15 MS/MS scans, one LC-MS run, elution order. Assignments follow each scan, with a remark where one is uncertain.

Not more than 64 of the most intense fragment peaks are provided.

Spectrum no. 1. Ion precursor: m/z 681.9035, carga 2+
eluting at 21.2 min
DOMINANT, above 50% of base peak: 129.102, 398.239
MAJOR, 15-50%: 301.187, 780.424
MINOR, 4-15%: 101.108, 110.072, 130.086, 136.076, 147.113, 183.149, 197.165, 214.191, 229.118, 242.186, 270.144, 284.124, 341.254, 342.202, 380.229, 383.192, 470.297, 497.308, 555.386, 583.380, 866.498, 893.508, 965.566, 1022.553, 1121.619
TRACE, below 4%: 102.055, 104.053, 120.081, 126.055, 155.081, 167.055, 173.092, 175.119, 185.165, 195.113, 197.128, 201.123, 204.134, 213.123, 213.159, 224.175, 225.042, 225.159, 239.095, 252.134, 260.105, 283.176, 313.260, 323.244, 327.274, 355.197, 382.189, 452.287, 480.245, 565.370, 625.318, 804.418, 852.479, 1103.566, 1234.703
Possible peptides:
1. KLEIVGGGYIVSK, very weak, 25%
2. KELVIGGGYIVSK, very weak, 10%
Precursor neutral mass: 1361.792 Da
Annotated peaks (best match):
a1 101.11
immonium E 102.06
y1-H2O 129.10
y1-NH3 130.09
immonium Y 136.08
y1 147.11
a2 214.19
b2-H2O 224.18
b2-NH3 225.16
b2 242.19
int EIV 342.20
a5 555.39
b5-H2O 565.37
b5 583.38
y8 780.42
y11 1121.62
y12 1234.70

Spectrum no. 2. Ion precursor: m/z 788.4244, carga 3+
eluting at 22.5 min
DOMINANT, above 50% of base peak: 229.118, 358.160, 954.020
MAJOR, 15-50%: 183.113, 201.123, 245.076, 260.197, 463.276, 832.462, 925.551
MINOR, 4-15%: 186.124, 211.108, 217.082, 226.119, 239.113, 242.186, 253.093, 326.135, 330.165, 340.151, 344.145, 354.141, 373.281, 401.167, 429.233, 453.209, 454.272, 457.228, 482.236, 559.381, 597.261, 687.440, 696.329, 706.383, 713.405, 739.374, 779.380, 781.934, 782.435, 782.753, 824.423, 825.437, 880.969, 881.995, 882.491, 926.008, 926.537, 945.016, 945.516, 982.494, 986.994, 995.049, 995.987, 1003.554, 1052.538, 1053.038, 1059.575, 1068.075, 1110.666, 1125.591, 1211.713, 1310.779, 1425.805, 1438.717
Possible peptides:
1. LDEVGSVTHDVTGKHTGASVLLK, very strong, 99%
Mods: none; Protein's organism: Roseburia intestinalis; Precursor neutral mass: 2362.251 Da; Residues the ladder does not order: G5-S6, G13-K14, H15-T16, G17-A18, S19-V20, L22-K23
Annotated peaks:
int GK 186.12
a2 201.12
b2-H2O 211.11
int DE-CO 217.08
b2 229.12
int TH 239.11
y2-H2O 242.19
int DE 245.08
int HD 253.09
y2 260.20
int DEV-H2O 326.14
a3 330.17
b3-H2O 340.15
int DEV 344.15
int THD 354.14
b3 358.16
y3 373.28
int DEVG 401.17
a4 429.23
int VTHD 453.21
y9-H2O(2+) 454.27
b4 457.23
y9(2+) 463.28
y5 559.38
y7 687.44
y14(2+) 713.41
b15-H2O(2+) 779.38
y15(2+) 781.93
y15(2+) iso1 782.44
precursor-NH3(3+) 782.75
y16(2+) 832.46
y17(2+) 882.00
y17(2+) iso1 882.49
y9 925.55
y19-H2O(2+) 945.02
y19-H2O(2+) iso1 945.52
y19(2+) 954.02
b20-H2O(2+) 986.99
y20-NH3(2+) 995.05
b20(2+) 995.99
y20(2+) 1003.55
b21(2+) 1052.54
b21(2+) iso1 1053.04
y21(2+) 1068.08
y11 1110.67
y22(2+) 1125.59
y12 1211.71
y13 1310.78
y14 1425.81
b14 1438.72

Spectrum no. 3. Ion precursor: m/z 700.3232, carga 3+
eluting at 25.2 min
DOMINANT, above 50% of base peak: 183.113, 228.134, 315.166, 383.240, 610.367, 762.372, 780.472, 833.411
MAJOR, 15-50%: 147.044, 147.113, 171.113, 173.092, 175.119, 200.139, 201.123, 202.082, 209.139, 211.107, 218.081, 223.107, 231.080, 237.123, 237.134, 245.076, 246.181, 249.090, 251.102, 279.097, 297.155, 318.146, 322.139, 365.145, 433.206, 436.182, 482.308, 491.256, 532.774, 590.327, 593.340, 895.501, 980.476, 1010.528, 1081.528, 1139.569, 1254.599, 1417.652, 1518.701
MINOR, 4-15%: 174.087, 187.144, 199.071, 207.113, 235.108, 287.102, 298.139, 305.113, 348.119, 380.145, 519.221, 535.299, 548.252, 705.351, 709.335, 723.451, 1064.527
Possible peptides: unknown
Precursor neutral mass: 2097.948 Da

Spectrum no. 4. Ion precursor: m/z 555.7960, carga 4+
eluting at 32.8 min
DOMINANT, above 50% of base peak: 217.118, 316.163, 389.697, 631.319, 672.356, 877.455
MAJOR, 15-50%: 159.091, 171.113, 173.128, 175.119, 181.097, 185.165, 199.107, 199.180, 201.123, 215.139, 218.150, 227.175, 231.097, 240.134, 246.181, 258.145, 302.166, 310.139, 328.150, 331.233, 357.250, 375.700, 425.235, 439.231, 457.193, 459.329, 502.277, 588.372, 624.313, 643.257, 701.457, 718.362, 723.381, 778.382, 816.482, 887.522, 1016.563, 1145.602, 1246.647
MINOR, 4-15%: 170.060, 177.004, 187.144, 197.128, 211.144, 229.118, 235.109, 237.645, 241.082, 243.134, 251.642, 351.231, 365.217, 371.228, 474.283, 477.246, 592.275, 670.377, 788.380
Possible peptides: no reliable match
Precursor neutral mass: 2219.155 Da

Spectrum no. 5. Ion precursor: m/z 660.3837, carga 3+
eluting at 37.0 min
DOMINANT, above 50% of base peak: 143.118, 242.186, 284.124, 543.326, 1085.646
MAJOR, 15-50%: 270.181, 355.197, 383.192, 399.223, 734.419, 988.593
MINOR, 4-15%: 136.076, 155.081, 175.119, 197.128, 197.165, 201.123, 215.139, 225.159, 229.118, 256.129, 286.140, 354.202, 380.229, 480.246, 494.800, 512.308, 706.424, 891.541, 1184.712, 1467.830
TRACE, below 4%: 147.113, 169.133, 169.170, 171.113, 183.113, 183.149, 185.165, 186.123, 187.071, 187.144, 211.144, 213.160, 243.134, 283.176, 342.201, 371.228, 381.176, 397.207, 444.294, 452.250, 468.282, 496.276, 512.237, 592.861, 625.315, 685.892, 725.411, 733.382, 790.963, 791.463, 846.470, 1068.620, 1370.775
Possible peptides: unidentified
Precursor neutral mass: 1978.129 Da

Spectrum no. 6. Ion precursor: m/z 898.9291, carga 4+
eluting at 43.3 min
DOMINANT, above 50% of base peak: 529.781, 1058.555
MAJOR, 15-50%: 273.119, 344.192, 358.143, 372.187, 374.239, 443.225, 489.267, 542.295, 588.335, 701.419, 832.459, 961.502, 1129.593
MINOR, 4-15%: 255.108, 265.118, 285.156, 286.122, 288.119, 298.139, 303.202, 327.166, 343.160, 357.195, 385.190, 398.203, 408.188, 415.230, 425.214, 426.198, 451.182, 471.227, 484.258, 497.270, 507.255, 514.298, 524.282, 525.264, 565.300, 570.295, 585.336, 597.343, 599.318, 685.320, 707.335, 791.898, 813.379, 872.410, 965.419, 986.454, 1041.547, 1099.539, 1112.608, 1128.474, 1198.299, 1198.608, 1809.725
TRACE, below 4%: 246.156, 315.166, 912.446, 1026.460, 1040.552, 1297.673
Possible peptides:
1. GTNVAVGAENM(ox)YYEEKGAYTGEIAPEMLVDAGVK, strong, 90%
Mods: oxidation on M11; Protein's organism: Roseburia intestinalis; Precursor neutral mass: 3591.687 Da; Residues the ladder does not order: G1-N3, A8-I23, G32-K34
Annotated peaks:
b3-H2O 255.11
int YT 265.12
b3 273.12
int NVA 285.16
int TGE 288.12
int APE 298.14
y3 303.20
int TNV 315.17
int VDAG 343.16
a4 344.19
int PEM 358.14
b4 372.19
y4 374.24
a5 415.23
b5-H2O 425.21
b5-NH3 426.20
b5 443.23
int YTGE 451.18
int PEML 471.23
y5 489.27
a6 514.30
b6-H2O 524.28
b6-NH3 525.26
y10(2+) 529.78
b6 542.30
y11(2+) 565.30
int PEMLV 570.30
y6 588.34
b7 599.32
int PEMLVD 685.32
y7 701.42
y8 832.46
y9 961.50
y10-H2O 1040.55
y10-H2O iso1 1041.55
y10 1058.56
y11 1129.59
Likely interfering peptide: TIPGMVVINPADDVEAR, 2+, precursor 898.97. Ions: y2 246.16, y8 872.41, y9 986.45, y10 1099.54, y11 1198.61, y12 1297.67

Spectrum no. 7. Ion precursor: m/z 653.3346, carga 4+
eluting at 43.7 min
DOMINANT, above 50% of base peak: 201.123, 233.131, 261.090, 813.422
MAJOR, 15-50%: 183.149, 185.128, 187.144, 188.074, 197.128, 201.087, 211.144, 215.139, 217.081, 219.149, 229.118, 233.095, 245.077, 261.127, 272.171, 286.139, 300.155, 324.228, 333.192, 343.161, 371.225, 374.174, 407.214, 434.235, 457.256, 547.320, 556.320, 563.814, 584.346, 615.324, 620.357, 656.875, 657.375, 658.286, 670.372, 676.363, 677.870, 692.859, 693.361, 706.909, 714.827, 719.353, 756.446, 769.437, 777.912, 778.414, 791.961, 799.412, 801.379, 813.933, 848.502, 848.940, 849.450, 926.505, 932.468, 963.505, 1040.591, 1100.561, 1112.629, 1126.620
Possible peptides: unidentified
Precursor neutral mass: 2609.309 Da
Several fragments fit a peptide of similar m/z: VADLGVDMLAAGIGNIHGKYPANWK, 4+, precursor 653.34. Ions: b3 286.14, y2 333.19, y5 615.32, b8 801.38, y8 963.51, y9 1100.56

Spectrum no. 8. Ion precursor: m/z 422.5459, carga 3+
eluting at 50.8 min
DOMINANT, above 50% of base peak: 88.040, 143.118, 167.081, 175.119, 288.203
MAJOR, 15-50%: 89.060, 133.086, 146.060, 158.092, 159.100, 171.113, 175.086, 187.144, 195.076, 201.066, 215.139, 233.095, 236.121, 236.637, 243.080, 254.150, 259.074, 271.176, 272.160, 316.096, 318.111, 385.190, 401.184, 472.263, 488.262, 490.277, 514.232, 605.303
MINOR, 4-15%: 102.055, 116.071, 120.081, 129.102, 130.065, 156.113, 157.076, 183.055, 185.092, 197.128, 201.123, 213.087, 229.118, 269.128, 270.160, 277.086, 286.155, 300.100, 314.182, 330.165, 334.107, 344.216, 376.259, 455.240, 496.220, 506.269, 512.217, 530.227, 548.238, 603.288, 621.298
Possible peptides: no reliable match
Precursor neutral mass: 1264.616 Da

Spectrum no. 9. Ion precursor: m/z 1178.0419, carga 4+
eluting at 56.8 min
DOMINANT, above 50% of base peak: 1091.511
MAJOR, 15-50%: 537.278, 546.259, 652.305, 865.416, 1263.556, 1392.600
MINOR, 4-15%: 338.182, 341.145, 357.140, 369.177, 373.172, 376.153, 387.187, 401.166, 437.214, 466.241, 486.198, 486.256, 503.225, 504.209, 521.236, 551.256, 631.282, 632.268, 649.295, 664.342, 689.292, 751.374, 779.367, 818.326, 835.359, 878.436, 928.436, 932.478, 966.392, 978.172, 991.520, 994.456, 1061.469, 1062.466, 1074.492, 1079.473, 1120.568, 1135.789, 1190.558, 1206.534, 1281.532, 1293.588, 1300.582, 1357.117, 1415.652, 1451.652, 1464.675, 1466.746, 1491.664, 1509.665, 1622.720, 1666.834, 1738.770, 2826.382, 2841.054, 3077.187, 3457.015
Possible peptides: not identified
Precursor neutral mass: 4708.138 Da

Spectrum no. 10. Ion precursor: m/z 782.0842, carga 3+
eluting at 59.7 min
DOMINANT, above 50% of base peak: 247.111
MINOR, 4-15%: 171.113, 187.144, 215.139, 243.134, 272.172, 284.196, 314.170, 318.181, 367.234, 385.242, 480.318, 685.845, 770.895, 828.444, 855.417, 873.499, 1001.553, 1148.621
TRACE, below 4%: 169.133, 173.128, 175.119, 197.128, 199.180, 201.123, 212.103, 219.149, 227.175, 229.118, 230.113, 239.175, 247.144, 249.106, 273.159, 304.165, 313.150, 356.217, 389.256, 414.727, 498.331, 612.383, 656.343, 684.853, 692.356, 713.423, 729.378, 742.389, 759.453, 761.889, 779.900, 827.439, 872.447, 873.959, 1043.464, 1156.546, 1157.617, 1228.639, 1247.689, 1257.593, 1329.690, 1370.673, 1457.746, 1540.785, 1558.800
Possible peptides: none found
Precursor neutral mass: 2343.231 Da
Several fragments fit a peptide of similar m/z: IGFVFQNFNLLPR, 2+, precursor 782.94. Ions: b2 171.11, y1 175.12, y2 272.17, b3 318.18, y5 612.38, y6 759.45, y7 873.50, y8 1001.55, y9 1148.62, y10 1247.69

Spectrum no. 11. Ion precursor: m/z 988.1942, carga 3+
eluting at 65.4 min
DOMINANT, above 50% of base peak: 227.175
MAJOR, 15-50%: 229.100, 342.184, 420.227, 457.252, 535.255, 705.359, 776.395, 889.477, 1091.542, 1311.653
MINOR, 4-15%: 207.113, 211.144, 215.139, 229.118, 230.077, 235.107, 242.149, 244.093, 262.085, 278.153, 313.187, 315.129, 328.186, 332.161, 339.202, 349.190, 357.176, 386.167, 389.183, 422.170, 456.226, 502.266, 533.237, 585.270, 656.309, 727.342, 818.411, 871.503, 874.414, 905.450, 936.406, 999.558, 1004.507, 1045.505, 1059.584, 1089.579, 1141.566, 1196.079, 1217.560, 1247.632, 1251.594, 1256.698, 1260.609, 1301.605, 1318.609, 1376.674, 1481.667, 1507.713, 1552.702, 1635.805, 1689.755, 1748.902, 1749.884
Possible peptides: unidentified
Precursor neutral mass: 2961.561 Da

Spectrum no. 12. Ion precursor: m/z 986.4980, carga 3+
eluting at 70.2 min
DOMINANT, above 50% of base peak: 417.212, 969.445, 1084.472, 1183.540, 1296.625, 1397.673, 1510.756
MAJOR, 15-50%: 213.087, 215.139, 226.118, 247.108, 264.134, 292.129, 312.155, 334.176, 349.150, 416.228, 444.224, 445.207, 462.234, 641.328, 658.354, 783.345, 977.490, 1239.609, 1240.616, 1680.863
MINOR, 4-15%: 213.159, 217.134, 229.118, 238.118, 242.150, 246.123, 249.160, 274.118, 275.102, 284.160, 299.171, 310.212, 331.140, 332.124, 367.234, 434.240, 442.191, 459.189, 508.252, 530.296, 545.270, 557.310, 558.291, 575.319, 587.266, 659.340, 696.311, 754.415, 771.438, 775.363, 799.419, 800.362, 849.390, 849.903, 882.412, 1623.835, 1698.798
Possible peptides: unknown
Precursor neutral mass: 2956.472 Da
Several fragments fit a peptide of similar m/z: QYGILTIVDSVSGMFGER, 2+, precursor 986.50. Ions: b2 292.13, b3 349.15, b4 462.23, y4 508.25, b5 575.32, y6 696.31, y7 783.35, y8 882.41, y9 969.45, y10 1084.47, y11 1183.54, y12 1296.63, y13 1397.67, y14 1510.76, y15 1623.84, y16 1680.86

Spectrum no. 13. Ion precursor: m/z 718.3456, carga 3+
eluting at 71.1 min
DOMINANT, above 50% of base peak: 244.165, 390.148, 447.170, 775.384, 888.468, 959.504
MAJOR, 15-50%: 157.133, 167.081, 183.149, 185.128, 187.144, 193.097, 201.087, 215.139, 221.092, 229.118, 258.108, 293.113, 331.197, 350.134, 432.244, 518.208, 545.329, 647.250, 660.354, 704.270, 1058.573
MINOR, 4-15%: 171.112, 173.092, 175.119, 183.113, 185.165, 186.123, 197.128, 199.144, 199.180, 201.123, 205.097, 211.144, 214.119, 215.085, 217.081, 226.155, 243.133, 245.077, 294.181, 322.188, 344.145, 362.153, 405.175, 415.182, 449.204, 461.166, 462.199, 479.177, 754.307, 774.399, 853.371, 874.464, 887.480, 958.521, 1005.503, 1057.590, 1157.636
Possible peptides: no confident match
Precursor neutral mass: 2152.015 Da

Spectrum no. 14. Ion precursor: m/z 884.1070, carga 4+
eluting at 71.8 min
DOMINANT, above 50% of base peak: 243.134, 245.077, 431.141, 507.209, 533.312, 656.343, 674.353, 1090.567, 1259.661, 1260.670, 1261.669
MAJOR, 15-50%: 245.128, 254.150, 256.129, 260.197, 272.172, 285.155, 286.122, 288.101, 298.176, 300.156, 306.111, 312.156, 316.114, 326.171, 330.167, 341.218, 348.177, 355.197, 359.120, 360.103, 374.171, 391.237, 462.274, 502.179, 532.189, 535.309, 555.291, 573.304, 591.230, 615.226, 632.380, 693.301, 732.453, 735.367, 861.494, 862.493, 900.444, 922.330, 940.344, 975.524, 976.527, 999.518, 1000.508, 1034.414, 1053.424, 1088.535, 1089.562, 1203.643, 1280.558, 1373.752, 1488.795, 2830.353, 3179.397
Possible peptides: unidentified
Precursor neutral mass: 3532.399 Da
Several fragments fit a peptide of similar m/z: ASM(ox)PGMMDTILNLGLNDEVVAAMIK, 3+, precursor 884.11. Ions: y2 260.20, b3 306.11, y3 391.24, y4 462.27, y5 533.31, b6 591.23, y6 632.38, y9 975.52, y10 1089.56, y12 1259.66

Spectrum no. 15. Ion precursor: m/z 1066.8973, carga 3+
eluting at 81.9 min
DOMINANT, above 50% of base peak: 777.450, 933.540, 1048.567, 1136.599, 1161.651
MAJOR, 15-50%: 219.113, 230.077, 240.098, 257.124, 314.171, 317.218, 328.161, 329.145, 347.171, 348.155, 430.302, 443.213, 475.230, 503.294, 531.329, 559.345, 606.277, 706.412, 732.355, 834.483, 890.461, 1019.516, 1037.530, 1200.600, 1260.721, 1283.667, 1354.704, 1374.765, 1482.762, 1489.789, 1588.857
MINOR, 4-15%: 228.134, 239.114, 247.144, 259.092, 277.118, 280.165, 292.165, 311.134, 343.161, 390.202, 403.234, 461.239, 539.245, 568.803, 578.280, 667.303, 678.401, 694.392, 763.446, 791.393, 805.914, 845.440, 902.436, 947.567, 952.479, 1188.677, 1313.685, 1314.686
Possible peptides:
1. ALEEYKGVFVFAQQVDNVLDGVAFELLGK, very strong, 99%
Mods: none; Protein's organism: Roseburia intestinalis; Precursor neutral mass: 3197.670 Da; Residues the ladder does not order: A1-E3, K6-G7, G21-V22, L27-K29
Annotated peaks:
int FA 219.11
int QV 228.13
int DN 230.08
int VF 247.14
int QQ 257.12
int EE 259.09
int FE 277.12
int YK 292.17
b3 314.17
y3 317.22
int AQQ 328.16
int VDN 329.15
int QVD 343.16
int FAQ 347.17
int AFE 348.16
int FEL 390.20
int GVFV 403.23
y4 430.30
b4 443.21
int AFEL 461.24
int FAQQ 475.23
y5 559.35
b10(2+) 568.80
a5 578.28
b5 606.28
y6 706.41
y7 777.45
b7 791.39
b14(2+) 805.91
b8 890.46
y9 933.54
b18(2+) 1019.52
b9 1037.53
y10 1048.57
b10 1136.60
y11 1161.65
y12 1260.72
b11 1283.67
b12 1354.70
y13 1374.77
b13 1482.76
y14 1489.79
y15 1588.86

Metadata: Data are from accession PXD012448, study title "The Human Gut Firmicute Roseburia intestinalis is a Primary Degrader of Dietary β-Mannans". The sample originates from Roseburia intestinalis L1-82. Conditions of this sample: strain: L1-82; genome: PRJNA30005; medium: YCFA with 0.5% glucose; time: mid-exponential phase. The sample was digested using trypsin. Acquisition details: instrument Q Exactive, fragmentation HCD.